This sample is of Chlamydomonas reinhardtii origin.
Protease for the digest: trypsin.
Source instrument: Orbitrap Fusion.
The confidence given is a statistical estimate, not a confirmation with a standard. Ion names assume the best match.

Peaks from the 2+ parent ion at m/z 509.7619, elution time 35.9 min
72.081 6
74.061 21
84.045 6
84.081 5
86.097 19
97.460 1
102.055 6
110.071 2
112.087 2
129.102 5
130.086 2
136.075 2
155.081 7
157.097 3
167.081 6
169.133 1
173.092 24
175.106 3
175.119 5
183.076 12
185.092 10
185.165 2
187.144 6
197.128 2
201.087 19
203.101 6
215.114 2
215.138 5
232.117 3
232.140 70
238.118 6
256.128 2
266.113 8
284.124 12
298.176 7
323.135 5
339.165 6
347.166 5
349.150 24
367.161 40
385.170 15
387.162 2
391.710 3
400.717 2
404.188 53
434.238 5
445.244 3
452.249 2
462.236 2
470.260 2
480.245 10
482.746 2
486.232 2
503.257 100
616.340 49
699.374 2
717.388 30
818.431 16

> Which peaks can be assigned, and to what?
175.12 -> y1; 232.14 -> y2; 347.17 -> y3; 404.19 -> y4; 503.26 -> y5; 616.34 -> y6; 717.39 -> y7; 818.43 -> y8; 445.24 -> y9(2+); 201.09 -> b2; 215.11 -> y2-17; 387.16 -> y4-17; 486.23 -> y5-17; 699.37 -> y7-18; 400.72 -> y8-18(2+); 183.08 -> b2-18; 284.12 -> b3-18; 385.17 -> b4-18; 102.06 -> a1; 173.09 -> a2; 129.10 -> VG-28 internal; 157.10 -> VG internal; 175.11 -> TT-28 internal; 185.09 -> TT-18 internal; 187.14 -> TI-28 internal; 197.13 -> TI-18 internal; 203.10 -> TT internal; 215.14 -> TI internal; 72.08 -> imm V; 74.06 -> imm T; 84.05 -> imm E-18; 86.10 -> imm L/I; 112.09 -> imm R-17

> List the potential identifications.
{"EATTIVGDGR": 0.99}

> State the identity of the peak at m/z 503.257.
Ion: y5. m/z: 503.257. Corresponds to the last 5 residues (VGDGR), charge 1+.